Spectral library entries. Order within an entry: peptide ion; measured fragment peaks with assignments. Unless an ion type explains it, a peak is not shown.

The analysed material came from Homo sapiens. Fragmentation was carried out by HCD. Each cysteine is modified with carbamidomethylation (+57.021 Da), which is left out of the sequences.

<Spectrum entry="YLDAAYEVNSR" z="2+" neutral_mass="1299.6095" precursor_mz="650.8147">
<mzs>249.161 1024.473 767.371 136.076 277.155 838.408 392.182 604.307 909.446 475.263 463.219 534.259 421.172 376.195 258.108 506.266 1137.566 697.320 371.193 201.124 300.155 435.224 187.072 175.120 229.120 262.151</mzs>
<intensities>100.0 95.7 78.4 62.6 45.7 44.4 40.7 35.2 27.2 16.4 16.4 16.0 14.6 11.6 11.0 7.7 6.0 5.6 5.4 5.3 5.1 4.4 4.3 3.3 3.2 2.0</intensities>
<annotation>"a2" "y9" "y6" "Y immonium" "b2" "y7" "b3" "y5" "y8" "y4" "b4" "b5" "DAAY internal" "y3" "DAA internal" "a5" "y10" "b6" "LDAA internal" "LD-CO internal" "LDA internal" "a4" "DA internal" "y1" "LD internal" "y2"</annotation>
</Spectrum>
Assignment confidence: 99%

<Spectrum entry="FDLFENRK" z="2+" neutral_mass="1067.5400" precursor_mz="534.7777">
<mzs>693.368 120.081 546.300 263.103 806.452 403.730 921.478 235.108 417.258 461.243 376.185 233.165 347.187 129.102 676.342 147.113 261.160 529.272 525.773</mzs>
<intensities>100.0 82.7 59.3 56.4 54.3 40.9 35.3 30.6 26.9 21.6 14.4 14.2 13.0 11.1 9.6 6.0 5.8 5.5 5.0</intensities>
<annotation>"y5" "F immonium" "y4" "b2" "y6" "y6^2+" "y7" "a2" "y3" "y7^2+" "b3" "LF-CO internal" "y5^2+" "y1-H2O" "y5-NH3" "y1" "LF internal" "y4-NH3" "parent-H2O^2+"</annotation>
</Spectrum>
Assignment confidence: 99%

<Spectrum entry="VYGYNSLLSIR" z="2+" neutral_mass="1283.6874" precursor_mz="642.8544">
<mzs>1022.561 235.144 802.478 688.435 965.544 1185.627 263.139 488.321 320.161 375.235 601.404 1005.539 227.175 288.203 199.180 785.449 201.123</mzs>
<intensities>100.0 35.7 29.8 18.2 14.3 13.6 11.9 10.4 9.9 9.4 7.4 5.3 4.8 4.2 4.0 3.8 3.6</intensities>
<annotation>"y9" "a2" "y7" "y6" "y8" "y10" "b2" "y4" "b3" "y3" "y5" "y9-NH3" "LL internal" "y2" "LL-CO internal" "y7-NH3" "SL internal"</annotation>
</Spectrum>
Assignment confidence: 99%

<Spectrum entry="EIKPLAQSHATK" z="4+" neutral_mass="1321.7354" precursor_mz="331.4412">
<mzs>129.103 450.272 327.665 543.290 371.697 563.356 327.172 319.198 147.113 353.219 110.072 742.387 130.087 654.321 248.161 200.103 272.149 225.099 296.135 476.764 456.257 671.346 336.176 209.104 228.632 397.183</mzs>
<intensities>100.0 95.6 52.2 51.0 29.7 26.3 24.3 23.6 18.8 18.2 17.2 15.3 14.2 13.8 13.3 13.0 13.0 12.2 11.9 10.7 10.6 9.8 7.3 7.0 6.9 6.5</intensities>
<annotation>"y1-H2O" "b4-H2O" "y6-NH3^2+" "y5" "y7^2+" "b5-H2O" "y6-H2O^2+" "y3" "y1" "b3-H2O" "H immonium" "y7" "y1-NH3" "y6-NH3" "y2" "AQ internal" "y5^2+" "SH internal" "SHA internal" "y9^2+" "y4" "y6" "y6^2+" "HA internal" "y4^2+" "SHAT internal"</annotation>
</Spectrum>
Assignment confidence: 99%